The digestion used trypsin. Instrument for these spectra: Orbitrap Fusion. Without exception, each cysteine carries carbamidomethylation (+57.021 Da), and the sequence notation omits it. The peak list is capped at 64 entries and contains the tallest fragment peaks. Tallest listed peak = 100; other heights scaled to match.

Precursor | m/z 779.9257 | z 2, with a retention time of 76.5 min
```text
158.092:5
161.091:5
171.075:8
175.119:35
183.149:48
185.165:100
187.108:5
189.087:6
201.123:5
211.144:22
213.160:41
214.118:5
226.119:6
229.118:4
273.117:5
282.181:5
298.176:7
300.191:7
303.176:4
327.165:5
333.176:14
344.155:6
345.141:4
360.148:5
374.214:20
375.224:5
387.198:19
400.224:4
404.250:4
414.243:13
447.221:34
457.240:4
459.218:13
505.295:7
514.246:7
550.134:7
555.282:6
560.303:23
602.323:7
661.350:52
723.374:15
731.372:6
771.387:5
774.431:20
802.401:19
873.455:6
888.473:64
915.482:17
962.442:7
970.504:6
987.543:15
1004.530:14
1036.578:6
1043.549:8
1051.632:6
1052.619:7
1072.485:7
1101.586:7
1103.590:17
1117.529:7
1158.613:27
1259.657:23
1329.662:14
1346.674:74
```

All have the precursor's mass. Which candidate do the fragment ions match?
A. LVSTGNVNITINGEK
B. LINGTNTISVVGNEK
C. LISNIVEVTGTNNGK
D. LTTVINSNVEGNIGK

A = LVSTGNVNITINGEK. The number of matched b and y ions is 14 for A, 2 for B, 1 for C and 1 for D.

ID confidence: 0.99
Interpreted peaks: 333.176 is y_3 +GEK, 447.221 is y_4 +N, 560.303 is y_5 +I, 661.350 is y_6 +T, 774.431 is y_7 +I, 888.473 is y_8 +N, 987.543 is y_9 +V, 1101.586 is y_10 +N, 1158.613 is y_11 +G, 1259.657 is y_12 +T, 1346.674 is y_13 +S, 723.374 is y_14 2+ +V, 213.160 is b_2 +LV, 300.191 is b_3 +S, 1329.662 is y_13-NH3, 282.181 is b_3-H2O, 555.282 is b_6-NH3, 185.165 is a_2, 161.091 is internal ST-CO, 171.075 is internal ST-H2O, 187.108 is internal VS, 189.087 is internal ST, 214.118 is internal NV, 273.117 is internal TGN, 360.148 is internal STGN
Looks chimeric with: PLSSEQLAEIDAQR, 2+, precursor 778.90. Ions: 175.119 is y_1, 211.144 is b_2, 298.176 is b_3, 303.176 is y_2, 374.214 is y_3, 514.246 is b_5, 602.323 is y_5, 731.372 is y_6, 802.401 is y_7, 915.482 is y_8, 1043.549 is y_9